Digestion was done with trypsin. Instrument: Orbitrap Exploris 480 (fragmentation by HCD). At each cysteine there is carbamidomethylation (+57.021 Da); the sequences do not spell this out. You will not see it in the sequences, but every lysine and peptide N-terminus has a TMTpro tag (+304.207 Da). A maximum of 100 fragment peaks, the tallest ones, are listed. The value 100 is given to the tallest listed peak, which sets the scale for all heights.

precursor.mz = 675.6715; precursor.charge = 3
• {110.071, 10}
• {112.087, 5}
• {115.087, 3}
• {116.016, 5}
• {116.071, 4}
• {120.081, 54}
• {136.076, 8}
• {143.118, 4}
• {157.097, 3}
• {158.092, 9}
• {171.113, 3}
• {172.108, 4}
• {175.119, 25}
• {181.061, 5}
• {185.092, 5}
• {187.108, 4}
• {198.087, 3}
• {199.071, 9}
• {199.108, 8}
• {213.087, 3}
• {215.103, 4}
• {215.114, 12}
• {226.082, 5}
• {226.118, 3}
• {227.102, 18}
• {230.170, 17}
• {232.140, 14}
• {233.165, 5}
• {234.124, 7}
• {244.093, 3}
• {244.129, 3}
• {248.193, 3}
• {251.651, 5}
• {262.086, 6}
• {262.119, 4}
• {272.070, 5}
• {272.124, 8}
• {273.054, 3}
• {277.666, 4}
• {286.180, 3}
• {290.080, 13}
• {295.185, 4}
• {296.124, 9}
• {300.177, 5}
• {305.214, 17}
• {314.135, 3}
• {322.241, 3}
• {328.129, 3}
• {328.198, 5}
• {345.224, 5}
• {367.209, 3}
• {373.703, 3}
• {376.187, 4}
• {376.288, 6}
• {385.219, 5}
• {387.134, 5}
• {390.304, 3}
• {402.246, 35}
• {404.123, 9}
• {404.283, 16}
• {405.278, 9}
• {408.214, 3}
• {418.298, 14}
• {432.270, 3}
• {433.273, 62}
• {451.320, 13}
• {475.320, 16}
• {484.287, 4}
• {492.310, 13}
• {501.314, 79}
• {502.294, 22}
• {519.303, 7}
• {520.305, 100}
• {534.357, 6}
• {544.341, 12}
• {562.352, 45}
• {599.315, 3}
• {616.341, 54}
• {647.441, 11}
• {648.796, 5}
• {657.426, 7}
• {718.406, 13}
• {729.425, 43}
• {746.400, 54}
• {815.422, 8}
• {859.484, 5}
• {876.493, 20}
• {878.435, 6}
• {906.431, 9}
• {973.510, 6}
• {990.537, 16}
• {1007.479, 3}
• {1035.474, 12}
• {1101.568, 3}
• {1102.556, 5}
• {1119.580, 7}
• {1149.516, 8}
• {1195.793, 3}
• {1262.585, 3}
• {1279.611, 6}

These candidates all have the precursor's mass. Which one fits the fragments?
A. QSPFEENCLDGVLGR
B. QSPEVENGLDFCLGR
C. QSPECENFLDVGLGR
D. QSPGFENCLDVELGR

Answer: C (QSPECENFLDVGLGR). Count of matched b and y ions: 8 for A, 7 for B, 17 for C and 5 for D.

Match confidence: secure, 99%
Matched peaks:
b2 520.305
y5 501.314
b1 433.273
y6 616.341
Imm-F 120.081
b4 746.400
y7 729.425
y4 402.246
y1 175.119
b2-H2O 502.294
y8 876.493
internal-PE 227.102
cleaved tag 305.214
y9 990.537
y2 232.140
internal-EC 290.080
a4 718.406
a2 492.310
b6 1035.474
y2-NH3 215.114
y1-NH3 158.092
b5 906.431
a1 405.278
internal-SPE-H2O 296.124
internal-CEN 404.123
internal-PE-CO 199.108
b7 1149.516
internal-DVG 272.124
internal-NF-CO 234.124
y10 1119.580
y9-NH3 973.510
internal-EC-CO 262.086
a5 878.435
y11 1279.611
internal-PEC 387.134
y4-NH3 385.219
Imm-R-NH3 112.087
internal-EC-H2O 272.070
internal-EN-H2O 226.082
y3-NH3 328.198
internal-SP 185.092
y10-NH3 1102.556
y3 345.224
internal-NF 262.119
internal-DV-CO 187.108
internal-FLD 376.187
internal-DV 215.103
internal-GL-CO 143.118
y5-NH3 484.287
y11-NH3 1262.585
y10-H2O 1101.568
internal-EN 244.093
internal-GL 171.113
internal-SPE 314.135
a6 1007.479
y6-NH3 599.315
internal-VG 157.097